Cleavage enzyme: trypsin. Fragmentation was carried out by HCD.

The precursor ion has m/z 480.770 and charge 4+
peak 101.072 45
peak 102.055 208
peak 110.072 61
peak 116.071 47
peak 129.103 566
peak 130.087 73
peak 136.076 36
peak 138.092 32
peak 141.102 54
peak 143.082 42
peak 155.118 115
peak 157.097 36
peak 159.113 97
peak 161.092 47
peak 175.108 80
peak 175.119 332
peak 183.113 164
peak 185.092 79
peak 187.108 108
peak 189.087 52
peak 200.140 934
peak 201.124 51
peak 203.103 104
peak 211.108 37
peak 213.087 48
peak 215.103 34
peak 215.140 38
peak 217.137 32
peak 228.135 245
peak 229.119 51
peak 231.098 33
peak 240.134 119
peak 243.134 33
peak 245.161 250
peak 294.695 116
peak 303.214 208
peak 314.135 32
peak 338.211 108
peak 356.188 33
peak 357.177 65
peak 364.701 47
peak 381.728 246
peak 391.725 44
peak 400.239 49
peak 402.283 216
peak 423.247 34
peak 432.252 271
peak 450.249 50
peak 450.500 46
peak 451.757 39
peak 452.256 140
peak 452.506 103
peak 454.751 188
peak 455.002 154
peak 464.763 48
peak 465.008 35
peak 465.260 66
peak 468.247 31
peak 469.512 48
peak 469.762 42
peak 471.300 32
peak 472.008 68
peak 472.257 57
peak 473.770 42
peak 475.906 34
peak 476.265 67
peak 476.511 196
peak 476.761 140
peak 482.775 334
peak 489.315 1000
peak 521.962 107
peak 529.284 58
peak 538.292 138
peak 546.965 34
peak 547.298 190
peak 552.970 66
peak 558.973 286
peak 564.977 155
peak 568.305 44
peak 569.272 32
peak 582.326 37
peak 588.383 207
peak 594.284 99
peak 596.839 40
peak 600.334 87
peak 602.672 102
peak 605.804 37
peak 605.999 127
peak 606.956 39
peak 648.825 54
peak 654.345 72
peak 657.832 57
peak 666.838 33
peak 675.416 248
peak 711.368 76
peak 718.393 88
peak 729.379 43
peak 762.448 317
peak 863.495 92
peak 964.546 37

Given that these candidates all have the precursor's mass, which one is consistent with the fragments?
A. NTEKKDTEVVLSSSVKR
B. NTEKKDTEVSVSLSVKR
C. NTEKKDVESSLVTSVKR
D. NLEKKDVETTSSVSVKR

(D)

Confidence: strong
Labelled peaks: y1 +R at 175.119, y2 +K at 303.214, y3 +V at 402.283, y4 +S at 489.315, y4^2 at 245.161, y5 +V at 588.383, y5^2 at 294.695, y6 +S at 675.416, y6^2 at 338.211, y7 +S at 762.448, y7^2 at 381.728, y8 +T at 863.495, y8^2 at 432.252, y9 +T at 964.546, y9^2 at 482.775, y10^2 +E at 547.298, y12^2 +DV at 654.345, y13^2 +K at 718.393, y14^3 +K at 521.962, y14^4 at 391.725, y15^3 +E at 564.977, y16^3 +L at 602.672, y16^4 at 452.256, b2 +NL at 228.135, b3 +E at 357.177, b6^2 +KKD at 364.701, b9^2 +VET at 529.284, b12^2 +TSS at 666.838, y4-H2O at 471.300, y8-H2O^2 at 423.247, y9-H2O^2 at 473.770, y10-H2O^2 at 538.292, b2-NH3 at 211.108, b4-NH3 at 468.247, b6-NH3 at 711.368, b6-NH3^2 at 356.188, b12-H2O^2 at 657.832, a2 at 200.140, parent-H2O^4 at 476.265, parent-NH3^4 at 476.511, internal-SV-CO at 159.113, internal-TS-CO at 161.092, internal-TT-CO at 175.108, internal-TT-H2O at 185.092, internal-SV at 187.108, internal-TS at 189.087, internal-VE-CO at 201.124, internal-TT at 203.103, internal-ET-H2O at 213.087, internal-DV at 215.103, internal-LE-CO at 215.140, internal-VE at 229.119, internal-ET at 231.098, internal-LE at 243.134, imm E at 102.055, y16^4 13C at 452.506, parent-NH3^4 13C at 476.761